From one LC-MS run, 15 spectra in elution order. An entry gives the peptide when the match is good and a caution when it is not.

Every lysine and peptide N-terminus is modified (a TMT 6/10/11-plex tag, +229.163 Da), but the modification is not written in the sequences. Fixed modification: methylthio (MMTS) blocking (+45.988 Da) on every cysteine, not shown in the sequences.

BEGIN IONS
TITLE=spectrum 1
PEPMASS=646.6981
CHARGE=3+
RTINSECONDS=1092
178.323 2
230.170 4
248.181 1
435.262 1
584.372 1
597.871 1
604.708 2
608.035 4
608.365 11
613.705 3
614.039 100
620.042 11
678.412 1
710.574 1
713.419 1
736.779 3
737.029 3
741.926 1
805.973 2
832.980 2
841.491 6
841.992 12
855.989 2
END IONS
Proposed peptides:
1) S(ph)VSKEREHAK - tentative, 45%
2) SVS(ph)KEREHAK - tentative, 40%
The site of the modification is ambiguous.
Peak identities under the best match: 584.37 -> y3 +HAK, 713.42 -> y4 +E, 435.26 -> y5^2 +R, 678.41 -> y7^2 +KE, 614.04 -> parent-H3PO4^3, 230.17 -> intact tag

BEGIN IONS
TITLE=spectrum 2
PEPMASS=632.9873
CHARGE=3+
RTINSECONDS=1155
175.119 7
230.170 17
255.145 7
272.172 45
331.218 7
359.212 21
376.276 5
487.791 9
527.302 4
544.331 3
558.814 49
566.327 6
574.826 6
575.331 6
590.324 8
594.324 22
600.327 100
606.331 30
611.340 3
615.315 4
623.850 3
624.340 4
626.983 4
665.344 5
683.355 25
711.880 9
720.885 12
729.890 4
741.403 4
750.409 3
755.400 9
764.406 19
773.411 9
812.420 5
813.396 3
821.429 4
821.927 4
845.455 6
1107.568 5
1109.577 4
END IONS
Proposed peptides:
1) EPASS(ph)PSKSSEPR - leaning, 70%
2) EPAS(ph)SPSKSSEPR - doubtful, 20%
The site of the modification is ambiguous.
Peak identities under the best match: 175.12 -> y1 +R, 272.17 -> y2 +P, 558.81 -> y8^2, 359.21 -> b1 +E, 527.30 -> b3 +PA, 813.40 -> b11^2, 255.15 -> y2-NH3, 720.89 -> y12-H3PO4^2, 683.36 -> b5-H3PO4, 764.41 -> b11-H3PO4^2, 331.22 -> a1, 600.33 -> parent-H3PO4^3, 626.98 -> parent-H2O^3, 845.46 -> PSKSSE internal, 230.17 -> intact tag

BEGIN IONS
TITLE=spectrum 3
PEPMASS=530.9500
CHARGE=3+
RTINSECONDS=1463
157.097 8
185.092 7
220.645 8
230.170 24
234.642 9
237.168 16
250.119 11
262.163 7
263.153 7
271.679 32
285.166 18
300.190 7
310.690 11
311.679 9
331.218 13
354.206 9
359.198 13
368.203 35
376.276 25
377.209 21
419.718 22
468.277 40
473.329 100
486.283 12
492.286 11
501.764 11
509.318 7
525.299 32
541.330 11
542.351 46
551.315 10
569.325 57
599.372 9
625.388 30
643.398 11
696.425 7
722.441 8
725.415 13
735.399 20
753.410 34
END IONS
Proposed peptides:
1) THTPSPTS(ph)PK - confident, 98%
Mods: phosphorylation on S8 | Elemental formula: C61[13C]8H114N15[15N]2O23P | Monoisotopic mass: 1589.8220 Da | Bonds covered: 6 of 9
Peak identities: 376.28 -> y1 +K, 473.33 -> y2 +P, 237.17 -> y2^2, 419.72 -> y5^2 +PTS(ph), 331.22 -> b1 +T, 468.28 -> b2 +H, 234.64 -> b2^2, 569.33 -> b3 +T, 285.17 -> b3^2, 753.41 -> b5 +PS, 377.21 -> b5^2, 542.35 -> y3-H3PO4, 271.68 -> y3-H3PO4^2, 643.40 -> y4-H3PO4, 551.32 -> b3-H2O, 735.40 -> b5-H2O, 368.20 -> b5-H2O^2, 541.33 -> a3, 725.42 -> a5, 157.10 -> PS-CO internal, 185.09 -> PS internal, 230.17 -> intact tag

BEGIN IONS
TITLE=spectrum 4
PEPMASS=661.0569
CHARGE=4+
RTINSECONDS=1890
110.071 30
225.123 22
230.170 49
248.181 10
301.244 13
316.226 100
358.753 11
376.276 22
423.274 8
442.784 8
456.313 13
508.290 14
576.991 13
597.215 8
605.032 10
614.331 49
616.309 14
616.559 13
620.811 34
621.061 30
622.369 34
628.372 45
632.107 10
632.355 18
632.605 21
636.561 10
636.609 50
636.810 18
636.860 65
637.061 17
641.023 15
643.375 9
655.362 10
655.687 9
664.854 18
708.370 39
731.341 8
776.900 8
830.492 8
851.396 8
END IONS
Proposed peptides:
1) VM(ox)HTQCHSTPDS(ph)AEDVRK - fairly confident, 85%
Mods: oxidation on M2 and phosphorylation on S12 | Elemental formula: C99[13C]8H176N29[15N]2O38PS3 | Monoisotopic mass: 2640.1901 Da | Bonds covered: 2 of 17
Peak identities: 376.28 -> y1 +K, 316.23 -> y3^2 +VR, 508.29 -> y7-H3PO4^2, 614.33 -> y9-H3PO4^2, 664.85 -> y10-H3PO4^2, 708.37 -> y11-H3PO4^2, 776.90 -> y12-H3PO4^2, 851.40 -> y13-H3PO4^2, 301.24 -> a1, 636.56 -> parent-H3PO4^4, 110.07 -> imm. H, 230.17 -> intact tag, 636.81 -> parent-H3PO4^4 13C, 637.06 -> parent-H3PO4^4 13C2

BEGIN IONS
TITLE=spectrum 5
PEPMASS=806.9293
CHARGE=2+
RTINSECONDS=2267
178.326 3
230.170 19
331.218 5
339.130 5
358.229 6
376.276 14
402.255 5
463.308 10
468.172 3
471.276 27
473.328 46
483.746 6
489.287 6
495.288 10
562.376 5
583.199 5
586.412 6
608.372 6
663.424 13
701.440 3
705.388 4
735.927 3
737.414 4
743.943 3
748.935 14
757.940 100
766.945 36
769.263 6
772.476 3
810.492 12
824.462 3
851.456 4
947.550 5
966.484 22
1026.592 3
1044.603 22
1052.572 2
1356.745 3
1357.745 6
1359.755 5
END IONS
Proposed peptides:
1) TAS(ph)PHFTVSK - confident, 99%
Mods: phosphorylation on S3 | Elemental formula: C64[13C]8H116N15[15N]2O22P | Monoisotopic mass: 1611.8428 Da | Bonds covered: 9 of 9
Peak identities: 376.28 -> y1 +K, 463.31 -> y2 +S, 562.38 -> y3 +V, 663.42 -> y4 +T, 810.49 -> y5 +F, 947.55 -> y6 +H, 1044.60 -> y7 +P, 331.22 -> b1 +T, 402.26 -> b2 +A, 1026.59 -> y7-H2O, 471.28 -> b3-H3PO4, 705.39 -> b5-H3PO4, 1052.57 -> b8-H3PO4, 757.94 -> parent-H3PO4^2, 230.17 -> intact tag

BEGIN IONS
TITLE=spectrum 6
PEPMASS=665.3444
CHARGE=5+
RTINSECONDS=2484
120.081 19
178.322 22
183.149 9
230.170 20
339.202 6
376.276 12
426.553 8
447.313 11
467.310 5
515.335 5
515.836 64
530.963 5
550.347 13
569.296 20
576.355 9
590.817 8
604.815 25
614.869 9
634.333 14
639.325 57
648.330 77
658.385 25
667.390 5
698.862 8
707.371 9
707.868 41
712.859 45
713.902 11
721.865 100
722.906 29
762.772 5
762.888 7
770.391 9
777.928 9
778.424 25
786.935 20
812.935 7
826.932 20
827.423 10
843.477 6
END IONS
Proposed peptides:
1) ASREPHTEASFPLQESES(ph)PKEAK - confident, 98%
Mods: phosphorylation on S18 | Elemental formula: C133[13C]12H232N34[15N]3O49P | Monoisotopic mass: 3321.6851 Da | Bonds covered: 12 of 22
Peak identities: 376.28 -> y1 +K, 447.31 -> y2 +A, 576.36 -> y3 +E, 467.31 -> y4^2 +K, 515.84 -> y5^2 +P, 707.37 -> y8^2 +SES(ph), 569.30 -> b8^2, 604.82 -> b9^2 +A, 648.33 -> b10^2 +S, 721.87 -> b11^2 +F, 770.39 -> b12^2 +P, 826.93 -> b13^2 +L, 550.35 -> y6-H3PO4^2, 590.82 -> y6-NH3^2, 614.87 -> y7-H3PO4^2, 658.39 -> y8-H3PO4^2, 698.86 -> y8-NH3^2, 722.91 -> y9-H3PO4^2, 762.89 -> y9-H2O^2, 786.94 -> y10-H3PO4^2, 843.48 -> y11-H3PO4^2, 639.33 -> b10-H2O^2, 712.86 -> b11-H2O^2, 339.20 -> PLQ internal, 120.08 -> imm. F, 230.17 -> intact tag

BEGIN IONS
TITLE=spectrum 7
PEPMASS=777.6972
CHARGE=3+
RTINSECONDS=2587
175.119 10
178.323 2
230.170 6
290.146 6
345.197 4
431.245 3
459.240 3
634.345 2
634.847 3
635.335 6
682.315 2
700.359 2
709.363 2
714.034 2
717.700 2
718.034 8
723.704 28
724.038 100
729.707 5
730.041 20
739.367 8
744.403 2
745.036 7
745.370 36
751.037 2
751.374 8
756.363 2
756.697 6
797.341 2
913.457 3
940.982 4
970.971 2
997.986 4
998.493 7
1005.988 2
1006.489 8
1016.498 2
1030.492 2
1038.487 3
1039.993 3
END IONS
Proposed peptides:
1) DNM(ox)FS(ph)GSKINYTEDR - tentative, 50%
2) DNM(ox)FSGS(ph)KINYTEDR - tentative, 40%
The site of the modification is ambiguous.
Peak identities under the best match: 175.12 -> y1 +R, 290.15 -> y2 +D, 797.34 -> y6, 634.35 -> y8^2 +KI, 345.20 -> b1 +D, 459.24 -> b2 +N, 431.25 -> a2, 745.04 -> parent-H3PO4^3, 756.36 -> parent-CH4SO^3, 230.17 -> intact tag, 634.85 -> y8^2 13C

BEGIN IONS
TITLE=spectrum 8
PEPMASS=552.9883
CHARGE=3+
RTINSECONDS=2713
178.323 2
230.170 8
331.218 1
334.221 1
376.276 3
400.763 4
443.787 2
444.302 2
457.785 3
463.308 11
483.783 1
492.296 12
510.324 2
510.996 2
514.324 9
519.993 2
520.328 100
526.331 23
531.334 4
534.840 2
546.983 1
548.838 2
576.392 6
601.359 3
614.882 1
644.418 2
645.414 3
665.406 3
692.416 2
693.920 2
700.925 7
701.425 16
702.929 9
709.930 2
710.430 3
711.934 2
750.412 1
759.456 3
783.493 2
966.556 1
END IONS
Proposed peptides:
1) TLSLRNS(ph)ISK - confident, 99%
Mods: phosphorylation on S7 | Elemental formula: C63[13C]8H128N17[15N]2O23P | Monoisotopic mass: 1655.9377 Da | Bonds covered: 9 of 9
Peak identities: 376.28 -> y1 +K, 463.31 -> y2 +S, 576.39 -> y3 +I, 331.22 -> b1 +T, 444.30 -> b2 +L, 531.33 -> b3 +S, 644.42 -> b4 +L, 400.76 -> b5^2 +R, 457.79 -> b6^2 +N, 645.41 -> y4-H3PO4, 759.46 -> y5-H3PO4, 614.88 -> y9-H3PO4^2, 783.49 -> b5-NH3, 492.30 -> b7-H3PO4^2, 548.84 -> b8-H3PO4^2, 520.33 -> parent-H3PO4^3, 546.98 -> parent-H2O^3, 230.17 -> intact tag

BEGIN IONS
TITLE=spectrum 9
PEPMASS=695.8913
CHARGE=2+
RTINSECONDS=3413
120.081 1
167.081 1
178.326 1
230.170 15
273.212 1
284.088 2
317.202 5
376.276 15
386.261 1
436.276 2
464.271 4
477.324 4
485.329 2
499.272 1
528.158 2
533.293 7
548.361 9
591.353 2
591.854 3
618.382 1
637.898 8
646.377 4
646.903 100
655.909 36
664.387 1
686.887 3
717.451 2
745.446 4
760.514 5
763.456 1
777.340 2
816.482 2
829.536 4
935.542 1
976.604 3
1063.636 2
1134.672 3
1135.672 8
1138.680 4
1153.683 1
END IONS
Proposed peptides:
1) SFS(ph)LVATK - confident, 99%
Mods: phosphorylation on S3 | Elemental formula: C55[13C]8H106N11[15N]2O19P | Monoisotopic mass: 1389.7675 Da | Bonds covered: 6 of 7
Peak identities: 376.28 -> y1 +K, 477.32 -> y2 +T, 548.36 -> y3 +A, 760.51 -> y5 +LV, 317.20 -> b1 +S, 464.27 -> b2 +F, 829.54 -> y6-H3PO4, 976.60 -> y7-H3PO4, 533.29 -> b3-H3PO4, 646.38 -> b4-H3PO4, 745.45 -> b5-H3PO4, 816.48 -> b6-H3PO4, 436.28 -> a2, 646.90 -> parent-H3PO4^2, 686.89 -> parent-H2O^2, 120.08 -> imm. F, 230.17 -> intact tag

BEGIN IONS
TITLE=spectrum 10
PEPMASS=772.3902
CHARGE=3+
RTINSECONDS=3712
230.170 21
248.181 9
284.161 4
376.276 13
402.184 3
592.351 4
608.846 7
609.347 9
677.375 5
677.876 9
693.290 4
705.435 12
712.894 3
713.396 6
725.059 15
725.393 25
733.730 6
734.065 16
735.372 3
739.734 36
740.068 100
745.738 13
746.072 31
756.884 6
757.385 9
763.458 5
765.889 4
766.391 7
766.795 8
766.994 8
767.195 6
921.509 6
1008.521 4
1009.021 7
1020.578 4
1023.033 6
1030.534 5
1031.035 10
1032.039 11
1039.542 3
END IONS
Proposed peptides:
1) CSGTS(ph)FKVTDLSEK - tentative, 40%
2) CS(ph)GTSFKVTDLSEK - doubtful, 30%
3) CSGT(ph)SFKVTDLSEK - doubtful, 20%
The site of the modification is ambiguous.
Peak identities under the best match: 376.28 -> y1 +K, 592.35 -> y3 +SE, 705.44 -> y4 +L, 921.51 -> y6 +TD, 1020.58 -> y7 +V, 693.29 -> b5-H3PO4, 756.88 -> b10-H3PO4^2, 739.73 -> parent-H3PO4^3, 766.39 -> parent-H2O^3, 230.17 -> intact tag, 757.39 -> b10-H3PO4^2 13C

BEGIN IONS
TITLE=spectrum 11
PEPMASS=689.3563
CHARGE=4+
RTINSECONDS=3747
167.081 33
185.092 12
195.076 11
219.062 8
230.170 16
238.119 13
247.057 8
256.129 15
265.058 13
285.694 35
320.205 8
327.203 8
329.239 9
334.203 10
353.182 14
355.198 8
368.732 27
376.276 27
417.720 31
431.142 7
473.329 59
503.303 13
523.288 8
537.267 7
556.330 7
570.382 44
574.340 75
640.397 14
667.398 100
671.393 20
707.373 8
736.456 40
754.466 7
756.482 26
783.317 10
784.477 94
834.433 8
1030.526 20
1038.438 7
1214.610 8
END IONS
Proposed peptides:
1) VSSAPIPCPSPSPAPSAVPS(ph)PPK - confident, 99%
Mods: phosphorylation on S20 | Elemental formula: C114[13C]8H199N26[15N]2O37PS2 | Monoisotopic mass: 2753.3939 Da | Bonds covered: 11 of 22
Peak identities: 376.28 -> y1 +K, 473.33 -> y2 +P, 570.38 -> y3 +P, 285.69 -> y3^2, 834.43 -> y5 +PS(ph), 417.72 -> y5^2, 329.24 -> b1 +V, 503.30 -> b3 +SS, 574.34 -> b4 +A, 671.39 -> b5 +P, 784.48 -> b6 +I, 1030.53 -> b8 +PC, 1214.61 -> b10 +PS, 320.21 -> y4-H3PO4^2, 736.46 -> y5-H3PO4, 368.73 -> y5-H3PO4^2, 556.33 -> b4-H2O, 756.48 -> a6, 167.08 -> PS-H2O internal, 185.09 -> PS internal, 219.06 -> PC-CO internal, 238.12 -> SAP-H2O internal, 247.06 -> PC internal, 256.13 -> SAP internal, 265.06 -> PS(ph) internal, 353.18 -> PSPA internal, 355.20 -> PSAV internal, 431.14 -> PCPS internal, 523.29 -> PAPSAV internal, 537.27 -> PSPSPA internal, 230.17 -> intact tag

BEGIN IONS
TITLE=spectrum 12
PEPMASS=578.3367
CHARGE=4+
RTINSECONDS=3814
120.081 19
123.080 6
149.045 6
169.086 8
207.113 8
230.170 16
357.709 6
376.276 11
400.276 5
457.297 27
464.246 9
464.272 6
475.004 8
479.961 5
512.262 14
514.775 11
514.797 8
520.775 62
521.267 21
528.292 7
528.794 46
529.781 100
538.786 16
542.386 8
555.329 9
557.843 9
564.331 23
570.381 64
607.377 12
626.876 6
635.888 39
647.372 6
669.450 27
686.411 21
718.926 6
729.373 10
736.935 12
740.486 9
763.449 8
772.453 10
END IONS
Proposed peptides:
1) AVGIVATTGVS(ph)TEIGKIR - leaning, 65%
2) AVGIVATTGVST(ph)EIGKIR - doubtful, 35%
The site of the modification is ambiguous.
Peak identities under the best match: 400.28 -> b2 +AV, 457.30 -> b3 +G, 570.38 -> b4 +I, 669.45 -> b5 +V, 740.49 -> b6 +A, 557.84 -> y8-H3PO4^2, 607.38 -> y9-H3PO4^2, 635.89 -> y10-H3PO4^2, 686.41 -> y11-H3PO4^2, 736.94 -> y12-H3PO4^2, 772.45 -> y13-H3PO4^2, 542.39 -> a4, 230.17 -> intact tag

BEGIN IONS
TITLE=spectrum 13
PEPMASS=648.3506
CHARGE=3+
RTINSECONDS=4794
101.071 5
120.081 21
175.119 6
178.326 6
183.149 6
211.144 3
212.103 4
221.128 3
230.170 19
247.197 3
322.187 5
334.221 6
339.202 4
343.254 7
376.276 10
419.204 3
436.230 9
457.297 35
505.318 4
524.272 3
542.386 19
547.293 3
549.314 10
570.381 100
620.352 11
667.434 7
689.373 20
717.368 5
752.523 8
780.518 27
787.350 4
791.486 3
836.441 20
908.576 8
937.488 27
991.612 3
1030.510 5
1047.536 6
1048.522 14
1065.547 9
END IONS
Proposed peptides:
1) INLPIQTFS(ph)ALNFR - confident, 99%
Mods: phosphorylation on S9 | Elemental formula: C84[13C]4H141N21[15N]O25P | Monoisotopic mass: 1942.0280 Da | Bonds covered: 12 of 13
Peak identities: 175.12 -> y1 +R, 322.19 -> y2 +F, 436.23 -> y3 +N, 549.31 -> y4 +L, 620.35 -> y5 +A, 787.35 -> y6 +S(ph), 343.25 -> b1 +I, 457.30 -> b2 +N, 570.38 -> b3 +L, 667.43 -> b4 +P, 780.52 -> b5 +I, 908.58 -> b6 +Q, 419.20 -> y3-NH3, 689.37 -> y6-H3PO4, 836.44 -> y7-H3PO4, 937.49 -> y8-H3PO4, 1065.55 -> y9-H3PO4, 991.61 -> b7-H2O, 542.39 -> a3, 752.52 -> a5, 183.15 -> LP-CO internal, 211.14 -> LP internal, 339.20 -> PIQ internal, 101.07 -> imm. Q, 120.08 -> imm. F, 230.17 -> intact tag

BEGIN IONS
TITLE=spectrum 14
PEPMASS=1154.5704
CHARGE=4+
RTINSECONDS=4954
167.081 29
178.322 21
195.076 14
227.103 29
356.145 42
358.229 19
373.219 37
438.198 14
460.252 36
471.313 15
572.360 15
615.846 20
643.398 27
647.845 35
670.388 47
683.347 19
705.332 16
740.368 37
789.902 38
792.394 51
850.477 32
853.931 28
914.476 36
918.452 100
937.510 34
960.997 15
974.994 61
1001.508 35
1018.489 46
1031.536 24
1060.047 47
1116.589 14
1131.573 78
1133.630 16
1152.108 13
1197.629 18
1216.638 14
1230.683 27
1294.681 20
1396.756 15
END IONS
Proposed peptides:
1) QLTACPELPHNVQEILGLAQPEEPSSPS(ph)PPVSPM(ox)PLSPTR - tentative, 50%
2) QLTACPELPHNVQEILGLAQPEEPSS(ph)PSPPVSPM(ox)PLSPTR - doubtful, 35%
3) QLTACPELPHNVQEILGLAQPEEPS(ph)SPSPPVSPM(ox)PLSPTR - doubtful, 10%
The site of the modification is ambiguous.
Peak identities under the best match: 373.22 -> y3 +PTR, 460.25 -> y4 +S, 670.39 -> y6 +PL, 914.48 -> y8 +PM(ox), 1001.51 -> y9 +S, 1197.63 -> y11 +PV, 1294.68 -> y12 +P, 647.85 -> y12^2, 358.23 -> b1 +Q, 471.31 -> b2 +L, 572.36 -> b3 +T, 643.40 -> b4 +A, 792.39 -> b5 +C, 1018.49 -> b7 +PE, 1131.57 -> b8 +L, 683.35 -> b10^2 +PH, 740.37 -> b11^2 +N, 789.90 -> b12^2 +V, 853.93 -> b13^2 +Q, 918.45 -> b14^2 +E, 974.99 -> b15^2 +I, 1031.54 -> b16^2 +L, 1060.05 -> b17^2 +G, 1116.59 -> b18^2 +L, 1152.11 -> b19^2 +A, 850.48 -> y8-CH4SO, 937.51 -> y9-CH4SO, 1133.63 -> y11-CH4SO, 1230.68 -> y12-CH4SO, 615.85 -> y12-CH4SO^2, 227.10 -> PE internal, 356.15 -> PEE internal, 705.33 -> PHNVQE internal

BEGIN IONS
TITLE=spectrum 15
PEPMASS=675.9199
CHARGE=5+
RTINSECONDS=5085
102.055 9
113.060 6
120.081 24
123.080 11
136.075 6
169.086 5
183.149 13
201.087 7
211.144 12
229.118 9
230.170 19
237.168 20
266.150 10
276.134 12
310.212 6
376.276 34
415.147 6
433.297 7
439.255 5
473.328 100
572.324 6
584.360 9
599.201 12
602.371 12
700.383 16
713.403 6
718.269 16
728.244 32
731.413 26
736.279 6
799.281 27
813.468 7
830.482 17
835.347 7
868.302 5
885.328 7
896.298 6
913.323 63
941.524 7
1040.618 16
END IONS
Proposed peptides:
1) CCAEANPPACYGTVLAEFQPLVEEPK - fairly confident, 90%
Mods: only the fixed ones | Elemental formula: C141[13C]8H233N31[15N]2O43S6 | Monoisotopic mass: 3374.5593 Da | Bonds covered: 10 of 25
Peak identities: 376.28 -> y1 +K, 473.33 -> y2 +P, 237.17 -> y2^2, 602.37 -> y3 +E, 731.41 -> y4 +E, 830.48 -> y5 +V, 1040.62 -> y7 +PL, 599.20 -> b3 +CCA, 728.24 -> b4 +E, 799.28 -> b5 +A, 913.32 -> b6 +N, 584.36 -> y3-H2O, 713.40 -> y4-H2O, 896.30 -> b6-NH3, 885.33 -> a6, 183.15 -> PL-CO internal, 201.09 -> AE internal, 211.14 -> PL internal, 229.12 -> VE internal, 266.15 -> PPA internal, 276.13 -> FQ internal, 310.21 -> PLV internal, 415.15 -> PPAC internal, 439.26 -> PLVE internal, 102.06 -> imm. E, 120.08 -> imm. F, 136.08 -> imm. Y, 230.17 -> intact tag

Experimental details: In terms of species, the sample is from Mus musculus. Experimental condition: strain: C57BL/6J; material: quadriceps muscle; extract: TiO2 phosphopeptide enrichment (acetyl-lysine flow-through); sex: male; mixed groups: young, aged, aged + Corylin, pooled reference. Proteins were proteolysed with trypsin. The instrument used was Orbitrap Fusion Lumos.